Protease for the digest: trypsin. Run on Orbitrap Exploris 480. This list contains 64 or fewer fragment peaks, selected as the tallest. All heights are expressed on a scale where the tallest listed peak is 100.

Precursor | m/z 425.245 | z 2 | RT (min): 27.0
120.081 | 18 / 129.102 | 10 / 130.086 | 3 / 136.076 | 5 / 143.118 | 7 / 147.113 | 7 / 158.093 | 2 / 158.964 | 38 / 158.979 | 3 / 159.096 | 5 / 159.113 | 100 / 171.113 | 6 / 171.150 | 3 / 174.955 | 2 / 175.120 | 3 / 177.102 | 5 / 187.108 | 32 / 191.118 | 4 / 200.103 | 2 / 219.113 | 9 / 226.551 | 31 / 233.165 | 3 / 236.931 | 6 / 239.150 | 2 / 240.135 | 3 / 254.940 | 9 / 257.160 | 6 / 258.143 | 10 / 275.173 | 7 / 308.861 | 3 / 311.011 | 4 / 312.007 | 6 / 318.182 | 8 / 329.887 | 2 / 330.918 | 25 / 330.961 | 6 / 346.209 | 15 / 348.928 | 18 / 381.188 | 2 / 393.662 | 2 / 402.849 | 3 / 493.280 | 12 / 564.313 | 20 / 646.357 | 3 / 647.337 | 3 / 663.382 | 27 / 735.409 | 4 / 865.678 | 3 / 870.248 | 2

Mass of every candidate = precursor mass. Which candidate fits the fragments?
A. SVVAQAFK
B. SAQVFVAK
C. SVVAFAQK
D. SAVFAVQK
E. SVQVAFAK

(C)
Matching b and y ions: 5 for A, 2 for B, 7 for C, 4 for D and 3 for E.

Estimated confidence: 0.99
Assignments: [(120.081, "immonium F"), (129.102, "y(1)-H2O"), (130.086, "y(1)-NH3"), (143.118, "VA-CO internal"), (147.113, "y(1)"), (159.113, "a(2)"), (171.113, "VA internal"), (187.108, "b(2)"), (191.118, "AF-CO internal"), (200.103, "AQ internal"), (219.113, "AF internal"), (257.160, "y(2)-H2O"), (258.143, "y(2)-NH3"), (275.173, "y(2)"), (318.182, "VAF internal"), (346.209, "y(3)"), (493.280, "y(4)"), (564.313, "y(5)"), (646.357, "y(6)-NH3"), (663.382, "y(6)")]